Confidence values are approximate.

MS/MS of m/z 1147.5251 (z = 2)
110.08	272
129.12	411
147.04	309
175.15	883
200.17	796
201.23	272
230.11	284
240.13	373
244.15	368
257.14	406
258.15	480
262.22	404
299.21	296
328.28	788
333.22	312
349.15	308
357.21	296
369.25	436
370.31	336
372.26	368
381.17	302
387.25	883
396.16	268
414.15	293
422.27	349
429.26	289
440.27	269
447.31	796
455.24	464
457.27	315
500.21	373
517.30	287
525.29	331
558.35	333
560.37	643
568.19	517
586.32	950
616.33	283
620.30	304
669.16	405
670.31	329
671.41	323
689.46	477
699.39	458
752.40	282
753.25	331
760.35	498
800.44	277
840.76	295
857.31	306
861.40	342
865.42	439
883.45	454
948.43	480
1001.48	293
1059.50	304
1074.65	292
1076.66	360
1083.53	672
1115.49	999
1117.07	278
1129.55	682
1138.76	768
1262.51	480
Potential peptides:
#1 AQQEEITTMADQSTAELNADK (confidence 0.99)
Modified residues: none
Mass error: -1.0 ppm
Backbone bonds with an ion: 17 of 20
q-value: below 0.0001
Measured neutral mass: 2293.036 Da
Ion assignments:
129.12: y1-H2O
147.04: y1
200.17: b2
262.22: y2
328.28: b3
333.22: y3
429.26: a4 or y4-H2O
440.27: b4-NH3
447.31: y4
457.27: b4
558.35: a5
560.37: y5
586.32: b5
689.46: y6
699.39: b6
760.35: y7
800.44: b7
861.40: y8
883.45: b8-H2O
948.43: y9
1076.66: y10
1138.76: p-H2O^2
1262.51: y12

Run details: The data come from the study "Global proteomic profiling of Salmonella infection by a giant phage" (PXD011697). The sample derives from Salmonella phage SPN3US. Sample conditions: material: cells; medium: M9CA medium with glucose. Proteolysis: trypsin. The instrument was Orbitrap Fusion Lumos. Fragments were measured at unit resolution, so match them within 0.5 m/z.